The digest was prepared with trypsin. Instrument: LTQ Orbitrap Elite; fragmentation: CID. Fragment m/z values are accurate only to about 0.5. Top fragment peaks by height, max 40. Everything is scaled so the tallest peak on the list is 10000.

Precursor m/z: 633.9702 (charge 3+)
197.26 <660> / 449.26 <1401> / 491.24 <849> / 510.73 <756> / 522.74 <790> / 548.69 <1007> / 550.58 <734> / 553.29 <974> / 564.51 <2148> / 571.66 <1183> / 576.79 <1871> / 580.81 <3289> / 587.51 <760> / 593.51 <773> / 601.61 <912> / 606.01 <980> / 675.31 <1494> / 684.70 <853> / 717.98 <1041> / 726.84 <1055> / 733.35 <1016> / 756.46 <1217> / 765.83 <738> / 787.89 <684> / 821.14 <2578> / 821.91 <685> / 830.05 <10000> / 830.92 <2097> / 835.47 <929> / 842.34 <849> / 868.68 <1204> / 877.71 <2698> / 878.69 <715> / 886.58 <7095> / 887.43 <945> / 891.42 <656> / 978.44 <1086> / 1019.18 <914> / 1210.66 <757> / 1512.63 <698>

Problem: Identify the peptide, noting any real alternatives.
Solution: KIFYNQQNHYDGSTGK
P(correct): 0.99

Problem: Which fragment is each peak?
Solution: {"y5": 449.26, "y6": 564.51, "y9": 978.44, "y13++": 756.46, "y14++": 830.05, "y15++": 886.58, "b9++": 587.51, "b11++": 726.84, "y14-H2O++": 821.14, "b15-H2O++": 868.68, "b15++ or y15-H2O++": 877.71}

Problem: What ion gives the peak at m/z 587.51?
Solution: m/z 587.51 is identified as b9++, representing the first 9 residues (KIFYNQQNH), charge 2+.

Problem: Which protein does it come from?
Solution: Adiponectin (ADIPOQ, Q15848), residues 134 to 149.

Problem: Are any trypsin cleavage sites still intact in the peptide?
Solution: 1: after K1.

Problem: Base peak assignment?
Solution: The ion y14++ gives the peak at m/z 830.05; it corresponds to the last 14 residues (FYNQQNHYDGSTGK), charge 2+.